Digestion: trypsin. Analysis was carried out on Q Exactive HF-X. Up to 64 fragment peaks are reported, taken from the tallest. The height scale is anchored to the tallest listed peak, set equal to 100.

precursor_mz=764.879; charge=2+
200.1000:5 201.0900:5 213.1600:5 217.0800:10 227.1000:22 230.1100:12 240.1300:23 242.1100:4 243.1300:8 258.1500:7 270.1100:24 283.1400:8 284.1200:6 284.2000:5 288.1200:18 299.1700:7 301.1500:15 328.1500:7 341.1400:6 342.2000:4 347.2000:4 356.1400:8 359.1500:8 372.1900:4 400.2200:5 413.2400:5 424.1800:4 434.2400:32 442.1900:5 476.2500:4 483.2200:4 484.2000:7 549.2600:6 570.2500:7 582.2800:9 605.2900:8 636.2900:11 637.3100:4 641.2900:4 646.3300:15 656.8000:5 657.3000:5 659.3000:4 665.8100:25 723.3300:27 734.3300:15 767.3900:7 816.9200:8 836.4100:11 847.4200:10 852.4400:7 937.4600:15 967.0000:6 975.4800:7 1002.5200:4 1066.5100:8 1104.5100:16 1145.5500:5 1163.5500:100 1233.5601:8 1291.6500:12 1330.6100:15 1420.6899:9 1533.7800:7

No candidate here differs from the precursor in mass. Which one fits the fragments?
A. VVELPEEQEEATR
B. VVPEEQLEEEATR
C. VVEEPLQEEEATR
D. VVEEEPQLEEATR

Chosen: B (VVPEEQLEEEATR). A count of matched b and y ions gives 5 for A, 10 for B, 7 for C and 5 for D.

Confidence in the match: 0.99
Fragment matches: 347.2000 = y(3)+, 476.2500 = y(4)+, 605.2900 = y(5)+, 734.3300 = y(6)+, 847.4200 = y(7)+, 975.4800 = y(8)+, 1104.5100 = y(9)+, 1233.5601 = y(10)+, 1330.6100 = y(11)+, 665.8100 = y(11)++, 359.1500 = y(6)-NH3++, 656.8000 = y(11)-H2O++, 657.3000 = y(11)-NH3++